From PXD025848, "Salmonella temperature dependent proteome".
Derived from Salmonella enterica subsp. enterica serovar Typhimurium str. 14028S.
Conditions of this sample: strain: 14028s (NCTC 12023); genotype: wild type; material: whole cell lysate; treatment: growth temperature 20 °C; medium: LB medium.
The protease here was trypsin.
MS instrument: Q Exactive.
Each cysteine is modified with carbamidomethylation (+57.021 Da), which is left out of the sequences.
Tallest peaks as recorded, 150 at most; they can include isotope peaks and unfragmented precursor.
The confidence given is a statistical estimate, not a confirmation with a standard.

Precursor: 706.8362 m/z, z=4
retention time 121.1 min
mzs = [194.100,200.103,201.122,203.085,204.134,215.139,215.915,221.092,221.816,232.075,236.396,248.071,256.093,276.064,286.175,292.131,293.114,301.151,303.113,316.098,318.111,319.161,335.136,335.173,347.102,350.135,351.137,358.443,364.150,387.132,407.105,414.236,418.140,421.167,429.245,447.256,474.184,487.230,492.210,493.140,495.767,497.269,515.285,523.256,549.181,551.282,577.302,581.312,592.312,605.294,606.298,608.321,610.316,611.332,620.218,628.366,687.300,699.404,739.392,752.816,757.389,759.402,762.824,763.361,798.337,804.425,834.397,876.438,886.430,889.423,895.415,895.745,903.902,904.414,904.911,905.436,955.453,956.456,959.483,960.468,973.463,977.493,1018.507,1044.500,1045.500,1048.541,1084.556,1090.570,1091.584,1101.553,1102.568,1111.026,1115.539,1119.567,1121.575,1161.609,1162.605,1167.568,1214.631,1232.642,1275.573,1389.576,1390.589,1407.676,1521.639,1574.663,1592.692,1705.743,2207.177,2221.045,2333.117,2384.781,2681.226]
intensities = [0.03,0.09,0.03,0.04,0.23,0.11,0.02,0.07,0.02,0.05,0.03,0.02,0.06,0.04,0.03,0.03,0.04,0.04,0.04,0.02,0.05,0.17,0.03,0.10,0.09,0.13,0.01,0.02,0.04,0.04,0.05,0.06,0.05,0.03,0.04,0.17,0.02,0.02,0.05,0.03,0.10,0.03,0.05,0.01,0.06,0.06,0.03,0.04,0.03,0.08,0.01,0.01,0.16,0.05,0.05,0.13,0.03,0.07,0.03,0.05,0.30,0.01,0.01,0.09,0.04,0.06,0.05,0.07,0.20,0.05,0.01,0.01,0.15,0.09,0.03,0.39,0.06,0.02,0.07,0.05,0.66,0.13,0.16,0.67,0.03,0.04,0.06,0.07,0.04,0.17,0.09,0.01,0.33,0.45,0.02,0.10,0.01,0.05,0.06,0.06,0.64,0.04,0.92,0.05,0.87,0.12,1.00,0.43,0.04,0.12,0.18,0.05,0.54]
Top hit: AAGYELGKDITLAMDCAASEFYKDGK [99%]
Mods: only the fixed ones | Molecular formula: C123H190N30O42S2 | Calculated monoisotopic mass: 2823.3095 Da | Error: +2.2 ppm | Cleavages seen: 19 of 25 | Precursor neutral mass: 2823.316 Da | Residues whose order the peaks leave open: A1-G3, Y4-E5, G7-D9, G25-K26
Peak assignments: y12 = 1390.589, y13 = 1521.639, y9 = 1044.500, y8 = 973.463, y11 = 1275.573, b11 = 1119.567, y15 = 1705.743, b9 = 905.436, y10 = 1115.539, y6 = 757.389, y2 = 204.134, y7 = 886.430, y21 = 2333.117, b11-H2O = 1101.553, y4 = 447.256, y3 = 319.161, y5 = 610.316, y16++ = 903.902, int(GYE) = 350.135, y14-H2O = 1574.663, int(IT) = 215.139, b3 = 200.103, int(DCA) = 347.102, b6 = 605.294, int(GY) = 221.092, b12-H2O = 1214.631, b11-H2O++ = 551.282, b12 = 1232.642, int(LGKD) = 414.236, y8-H2O = 955.453, int(MDC) = 407.105, int(DCAA) = 418.140, int(AMD) = 318.111, b5 = 492.210, int(CA) = 232.075, y13-NH3++ = 752.816, int(DC) = 276.064, int(SEF) = 364.150, y3-H2O = 301.151, int(CAA) = 303.113, y4-H2O = 429.245, int(YE) = 293.114, int(AM) = 203.085, int(TLA) = 286.175, int(AGY) = 292.131, a6 = 577.302, y9 iso1 = 1045.500, y5-H2O = 592.312, y8++ = 487.230, int(DC-CO) = 248.071, y8-H2O iso1 = 956.456, b12-NH3++ = 608.321, b6 iso1 = 606.298, int(GYE) iso1 = 351.137